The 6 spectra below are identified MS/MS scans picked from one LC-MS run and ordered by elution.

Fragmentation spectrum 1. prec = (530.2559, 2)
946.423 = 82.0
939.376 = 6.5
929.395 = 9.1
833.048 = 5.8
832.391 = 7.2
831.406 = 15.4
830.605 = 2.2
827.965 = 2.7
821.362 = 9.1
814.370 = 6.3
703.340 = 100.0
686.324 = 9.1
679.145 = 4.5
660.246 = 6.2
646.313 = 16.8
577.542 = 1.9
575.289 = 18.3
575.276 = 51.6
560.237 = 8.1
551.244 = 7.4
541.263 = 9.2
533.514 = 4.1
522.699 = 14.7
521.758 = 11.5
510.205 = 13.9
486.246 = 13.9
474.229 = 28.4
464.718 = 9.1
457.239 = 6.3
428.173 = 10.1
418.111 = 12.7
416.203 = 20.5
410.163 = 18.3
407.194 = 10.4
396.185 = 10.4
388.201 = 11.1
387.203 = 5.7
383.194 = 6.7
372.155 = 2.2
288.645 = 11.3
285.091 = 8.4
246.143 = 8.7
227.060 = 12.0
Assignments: 387.203 -> y3 +PDR, 474.229 -> y4 +S, 575.276 -> y5 +T, 646.313 -> y6 +A, 703.340 -> y7 +G, 831.406 -> y8 +Q, 416.203 -> y8^2, 946.423 -> y9 +D, 686.324 -> y7-NH3, 814.370 -> y8-NH3, 407.194 -> y8-H2O^2, 929.395 -> y9-NH3, 464.718 -> y9-H2O^2, 396.185 -> b4-H2O
Call: IDQGATSPDR
How sure: near certain, 99%
Other contenders: -
Modified residues: none | Chemical formula: C42H70N14O18 | Species: Flavobacterium johnsoniae | Measured neutral mass: 1058.497 Da

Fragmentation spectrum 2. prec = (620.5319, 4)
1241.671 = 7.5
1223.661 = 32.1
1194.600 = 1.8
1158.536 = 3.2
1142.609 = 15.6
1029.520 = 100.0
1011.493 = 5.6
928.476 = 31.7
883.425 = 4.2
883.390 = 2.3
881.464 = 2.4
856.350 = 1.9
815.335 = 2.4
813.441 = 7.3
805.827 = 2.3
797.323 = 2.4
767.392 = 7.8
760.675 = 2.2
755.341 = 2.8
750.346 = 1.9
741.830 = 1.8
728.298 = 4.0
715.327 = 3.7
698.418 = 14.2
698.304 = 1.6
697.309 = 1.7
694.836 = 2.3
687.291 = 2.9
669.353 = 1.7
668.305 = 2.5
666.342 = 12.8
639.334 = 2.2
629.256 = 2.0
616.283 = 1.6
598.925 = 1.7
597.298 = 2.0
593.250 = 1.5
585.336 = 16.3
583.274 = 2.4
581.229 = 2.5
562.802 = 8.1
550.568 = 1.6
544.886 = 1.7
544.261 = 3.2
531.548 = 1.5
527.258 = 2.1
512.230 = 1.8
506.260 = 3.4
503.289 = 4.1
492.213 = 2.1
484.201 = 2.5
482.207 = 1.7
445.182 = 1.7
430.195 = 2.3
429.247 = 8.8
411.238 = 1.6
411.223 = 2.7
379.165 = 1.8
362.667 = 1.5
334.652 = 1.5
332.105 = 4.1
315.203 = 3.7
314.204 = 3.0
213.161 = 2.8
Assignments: 503.289 -> y4, 666.342 -> y5 +Y, 767.392 -> y6 +T, 597.298 -> y10^2, 581.229 -> b5, 728.298 -> b6 +F, 815.335 -> b7 +S, 805.827 -> b14^2, 856.350 -> b15^2 +T, 750.346 -> y13-NH3^2, 797.323 -> b7-H2O
Call: AENHEFSFEGHPNNTTYDQLK with an M+1 precursor
How sure: very likely, 90%
Other contenders: -
Modified residues: none | Chemical formula: C108H152N30O38 | Measured neutral mass: 2478.098 Da (M+1 peak)
Apparently also in the isolation window: VLTNDLGVNPAK, 2+, precursor 620.85. Ions: 213.161 -> b2, 314.204 -> b3, 315.203 -> y3, 429.247 -> y4, 585.336 -> y6, 698.418 -> y7, 813.441 -> y8

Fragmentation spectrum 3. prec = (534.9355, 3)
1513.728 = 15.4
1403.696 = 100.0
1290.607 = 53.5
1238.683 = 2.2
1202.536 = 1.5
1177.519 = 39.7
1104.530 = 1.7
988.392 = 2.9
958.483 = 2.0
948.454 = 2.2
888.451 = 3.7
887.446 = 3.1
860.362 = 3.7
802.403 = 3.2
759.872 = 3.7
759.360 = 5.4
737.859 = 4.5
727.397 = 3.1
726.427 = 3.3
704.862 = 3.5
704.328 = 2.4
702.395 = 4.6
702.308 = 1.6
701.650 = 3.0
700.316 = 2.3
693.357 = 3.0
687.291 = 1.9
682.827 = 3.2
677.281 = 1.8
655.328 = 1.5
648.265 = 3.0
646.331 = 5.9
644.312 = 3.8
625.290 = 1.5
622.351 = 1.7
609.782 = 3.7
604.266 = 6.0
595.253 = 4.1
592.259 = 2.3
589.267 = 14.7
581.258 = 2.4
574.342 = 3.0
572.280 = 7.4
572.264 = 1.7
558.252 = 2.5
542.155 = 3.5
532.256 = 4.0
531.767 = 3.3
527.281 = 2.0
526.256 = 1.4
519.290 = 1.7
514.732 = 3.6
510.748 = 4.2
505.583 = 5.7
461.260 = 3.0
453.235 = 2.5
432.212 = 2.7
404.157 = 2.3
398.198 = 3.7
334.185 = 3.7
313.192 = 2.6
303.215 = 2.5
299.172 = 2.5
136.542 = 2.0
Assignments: 702.395 -> y5, 948.454 -> y7 +MD, 1177.519 -> y9 +DN, 589.267 -> y9^2, 1290.607 -> y10 +L, 1403.696 -> y11 +L, 313.192 -> b3 +AQL, 655.328 -> b6 +LDN, 572.280 -> y4-NH3, 693.357 -> y11-H2O^2, 1513.728 -> y12-H2O
Call: AQLLDNMDLERER
How sure: very likely, 90%
Other contenders: -
Modified residues: none | Chemical formula: C65H111N21O24S | Species: Flavobacterium johnsoniae | Measured neutral mass: 1601.785 Da

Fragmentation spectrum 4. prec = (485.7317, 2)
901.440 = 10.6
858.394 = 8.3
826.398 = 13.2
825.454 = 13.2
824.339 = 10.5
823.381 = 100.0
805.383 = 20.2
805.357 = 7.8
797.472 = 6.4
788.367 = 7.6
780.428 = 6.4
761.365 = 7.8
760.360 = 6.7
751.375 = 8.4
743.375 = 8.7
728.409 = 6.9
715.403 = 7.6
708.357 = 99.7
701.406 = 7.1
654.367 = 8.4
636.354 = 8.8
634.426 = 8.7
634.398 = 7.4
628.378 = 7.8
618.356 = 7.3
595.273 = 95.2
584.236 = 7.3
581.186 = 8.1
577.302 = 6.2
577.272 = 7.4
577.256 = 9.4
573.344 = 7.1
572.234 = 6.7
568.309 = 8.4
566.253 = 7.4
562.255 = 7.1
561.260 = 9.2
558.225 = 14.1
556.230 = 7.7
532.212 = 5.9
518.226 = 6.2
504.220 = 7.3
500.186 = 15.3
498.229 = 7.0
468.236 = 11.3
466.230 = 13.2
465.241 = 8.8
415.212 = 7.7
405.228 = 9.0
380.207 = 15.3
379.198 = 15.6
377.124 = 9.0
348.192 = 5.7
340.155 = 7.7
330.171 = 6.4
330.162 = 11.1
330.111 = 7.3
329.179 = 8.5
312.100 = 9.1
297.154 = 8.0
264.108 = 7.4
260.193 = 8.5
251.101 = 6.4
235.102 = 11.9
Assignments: 379.198 -> y3 +MTK, 466.230 -> y4 +S, 595.273 -> y5 +E, 708.357 -> y6 +L, 823.381 -> y7 +D, 824.339 -> b7, 577.256 -> y5-H2O, 805.383 -> y7-H2O, 235.102 -> a2, 348.192 -> a3, 330.162 -> internal LES
Call: FDLESMTK
How sure: near certain, 99%
Other contenders: -
Modified residues: none | Chemical formula: C42H67N9O15S | Measured neutral mass: 969.449 Da

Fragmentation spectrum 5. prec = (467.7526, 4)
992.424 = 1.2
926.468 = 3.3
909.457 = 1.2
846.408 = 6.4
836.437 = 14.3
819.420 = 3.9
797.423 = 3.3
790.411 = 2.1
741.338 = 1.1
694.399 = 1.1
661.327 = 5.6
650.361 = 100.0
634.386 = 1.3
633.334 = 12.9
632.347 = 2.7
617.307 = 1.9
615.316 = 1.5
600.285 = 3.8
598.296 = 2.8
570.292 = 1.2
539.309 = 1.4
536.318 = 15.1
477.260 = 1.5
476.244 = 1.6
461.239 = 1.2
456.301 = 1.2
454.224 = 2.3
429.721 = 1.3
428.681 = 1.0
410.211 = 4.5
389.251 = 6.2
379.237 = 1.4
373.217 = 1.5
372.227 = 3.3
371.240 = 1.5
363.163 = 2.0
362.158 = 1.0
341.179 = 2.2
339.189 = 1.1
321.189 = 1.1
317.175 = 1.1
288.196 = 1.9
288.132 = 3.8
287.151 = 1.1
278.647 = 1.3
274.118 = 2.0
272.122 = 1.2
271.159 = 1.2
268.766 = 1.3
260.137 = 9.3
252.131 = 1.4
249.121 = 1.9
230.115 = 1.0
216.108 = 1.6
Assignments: 650.361 -> y5, 797.423 -> y6 +F, 926.468 -> y7 +E, 600.285 -> y9^2 +SW, 632.347 -> y5-H2O, 633.334 -> y5-NH3, 539.309 -> b5-NH3, 274.118 -> internal SW
Call: LKNVTLSWEFPKDYK
How sure: very likely, 90%
Other contenders: -
Modified residues: none | Chemical formula: C89H134N20O24 | Species: Flavobacterium johnsoniae | Measured neutral mass: 1866.981 Da

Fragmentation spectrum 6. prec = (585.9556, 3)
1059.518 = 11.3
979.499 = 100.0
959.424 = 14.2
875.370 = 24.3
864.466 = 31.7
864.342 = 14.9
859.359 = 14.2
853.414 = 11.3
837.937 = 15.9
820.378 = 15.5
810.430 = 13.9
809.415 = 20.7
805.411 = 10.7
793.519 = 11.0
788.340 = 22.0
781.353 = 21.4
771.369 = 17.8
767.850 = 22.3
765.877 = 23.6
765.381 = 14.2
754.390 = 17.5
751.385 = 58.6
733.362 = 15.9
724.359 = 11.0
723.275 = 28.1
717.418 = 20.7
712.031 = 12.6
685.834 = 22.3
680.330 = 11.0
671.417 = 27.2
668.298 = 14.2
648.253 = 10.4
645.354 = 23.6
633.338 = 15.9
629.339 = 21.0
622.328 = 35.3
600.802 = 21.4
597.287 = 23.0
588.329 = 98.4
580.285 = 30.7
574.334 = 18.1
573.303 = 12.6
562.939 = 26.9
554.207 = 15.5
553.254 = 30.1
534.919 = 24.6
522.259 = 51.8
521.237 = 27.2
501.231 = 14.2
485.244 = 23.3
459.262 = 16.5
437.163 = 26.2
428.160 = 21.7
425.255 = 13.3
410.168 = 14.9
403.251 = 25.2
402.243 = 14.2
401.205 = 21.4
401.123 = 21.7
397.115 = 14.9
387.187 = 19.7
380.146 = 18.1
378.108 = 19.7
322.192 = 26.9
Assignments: 425.255 -> y3 +LHR, 588.329 -> y4 +Y, 751.385 -> y5 +Y, 864.466 -> y6 +L, 979.499 -> y7 +D, 685.834 -> y10^2 +DYI, 501.231 -> b5, 875.370 -> b8-NH3, 580.285 -> prec-NH3^3, 380.146 -> internal TDY, 387.187 -> internal LGTD, 437.163 -> internal GTDY
Call: NLGTDYIDLYYLHR
How sure: very likely, 90%
Other contenders: -
Modified residues: none | Chemical formula: C81H118N20O24 | Species: Flavobacterium johnsoniae | Measured neutral mass: 1754.845 Da

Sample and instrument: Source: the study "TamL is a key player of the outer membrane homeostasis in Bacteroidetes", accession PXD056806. The origin of the sample is Flavobacterium johnsoniae. Sample details: medium: CYE medium. The proteins were cleaved with trypsin. Recorded on timsTOF Pro.